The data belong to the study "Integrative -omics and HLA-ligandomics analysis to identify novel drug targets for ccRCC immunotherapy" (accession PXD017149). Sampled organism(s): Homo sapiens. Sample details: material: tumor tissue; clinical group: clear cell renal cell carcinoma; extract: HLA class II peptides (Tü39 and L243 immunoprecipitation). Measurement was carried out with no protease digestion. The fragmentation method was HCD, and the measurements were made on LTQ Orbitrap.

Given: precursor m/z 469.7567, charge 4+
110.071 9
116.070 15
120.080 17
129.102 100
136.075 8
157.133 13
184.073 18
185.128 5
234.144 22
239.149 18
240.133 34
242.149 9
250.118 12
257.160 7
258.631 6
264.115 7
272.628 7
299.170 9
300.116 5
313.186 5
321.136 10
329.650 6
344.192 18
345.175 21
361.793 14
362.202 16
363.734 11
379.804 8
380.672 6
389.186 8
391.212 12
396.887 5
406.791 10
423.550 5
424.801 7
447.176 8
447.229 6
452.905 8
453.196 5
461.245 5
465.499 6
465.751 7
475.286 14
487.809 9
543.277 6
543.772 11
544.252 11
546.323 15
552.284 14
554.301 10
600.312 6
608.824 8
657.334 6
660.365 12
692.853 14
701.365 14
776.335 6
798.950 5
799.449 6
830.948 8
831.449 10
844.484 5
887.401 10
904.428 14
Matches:
1. KYDHNFVKAINAIQKS [secure, 99%]
Modifications: none
Chemical formula: C85H134N24O24
Monoisotopic mass: 1875.0003 Da
Explained intensity: 49%
Backbone bonds with an ion: 10 of 15
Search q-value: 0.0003
Protein match: Dipeptidyl peptidase 1 (CTSC, P53634)
Protein's organism: Homo sapiens
Order taken from the database: K1-H4, F6-V7, K15-S16
Identified fragments: 234.144 y2 | 362.202 y3 | 475.286 y4 | 546.323 y5 | 660.365 y6 | 844.484 y8 | 544.252 b4 | 272.628 b4^2 | 329.650 b5^2 | 904.428 b7 | 552.284 b9^2 | 608.824 b10^2 | 701.365 b12^2 | 344.192 y3-H2O | 345.175 y3-NH3 | 264.115 b4-NH3^2 | 321.136 b5-NH3^2 | 887.401 b7-NH3 | 543.277 b9-H2O^2 | 543.772 b9-NH3^2 | 600.312 b10-NH3^2 | 657.334 b11-NH3^2 | 692.853 b12-NH3^2 | 465.499 parent-NH3^4 | 157.133 int AI-CO | 185.128 int AI | 242.149 int IQ | 257.160 int QK | 299.170 int AIN | 313.186 int AIQ | 110.071 imm(H) | 120.080 imm(F) | 136.075 imm(Y) | 465.751 parent-NH3^4 iso1